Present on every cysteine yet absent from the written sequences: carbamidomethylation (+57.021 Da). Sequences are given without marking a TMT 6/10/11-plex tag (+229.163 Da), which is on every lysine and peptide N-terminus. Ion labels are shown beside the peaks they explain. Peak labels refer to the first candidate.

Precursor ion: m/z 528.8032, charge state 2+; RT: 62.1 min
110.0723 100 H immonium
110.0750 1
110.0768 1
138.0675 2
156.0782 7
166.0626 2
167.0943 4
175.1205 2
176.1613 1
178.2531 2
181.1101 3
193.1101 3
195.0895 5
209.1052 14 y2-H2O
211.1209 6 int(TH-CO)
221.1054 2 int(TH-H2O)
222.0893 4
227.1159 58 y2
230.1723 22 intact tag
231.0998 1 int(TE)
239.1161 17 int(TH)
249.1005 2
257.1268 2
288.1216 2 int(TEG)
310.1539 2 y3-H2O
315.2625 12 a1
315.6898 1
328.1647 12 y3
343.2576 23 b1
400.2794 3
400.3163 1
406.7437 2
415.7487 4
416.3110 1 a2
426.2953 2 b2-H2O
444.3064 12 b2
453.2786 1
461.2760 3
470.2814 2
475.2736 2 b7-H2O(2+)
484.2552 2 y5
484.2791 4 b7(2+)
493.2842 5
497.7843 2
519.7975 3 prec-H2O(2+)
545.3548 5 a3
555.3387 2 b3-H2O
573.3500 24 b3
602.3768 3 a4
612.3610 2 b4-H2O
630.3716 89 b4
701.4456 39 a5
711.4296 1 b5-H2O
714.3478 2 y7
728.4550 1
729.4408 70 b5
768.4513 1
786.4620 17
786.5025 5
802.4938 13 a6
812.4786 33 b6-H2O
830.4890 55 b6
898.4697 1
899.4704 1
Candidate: ITEGVTHA (almost certain)
Modified residues: only the fixed ones
Chemical formula: C43[13C]4H78N11[15N]O15
Matched intensity: 88%
Cleavages seen: 7 of 7
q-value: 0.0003
Species: Desulfitobacterium hafniense
Observed mass: 1055.592 Da
Order not fixed by the main ion series: none

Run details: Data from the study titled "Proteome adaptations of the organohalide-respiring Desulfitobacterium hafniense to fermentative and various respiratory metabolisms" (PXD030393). Sample organism: Desulfitobacterium hafniense DCB-2. Experimental condition: strain: DCB-2; material: cells; extract: OFF-Gel peptide fraction; fraction: 05. The protease used was trypsin. Which instrument and fragmentation? Orbitrap Fusion Lumos and HCD.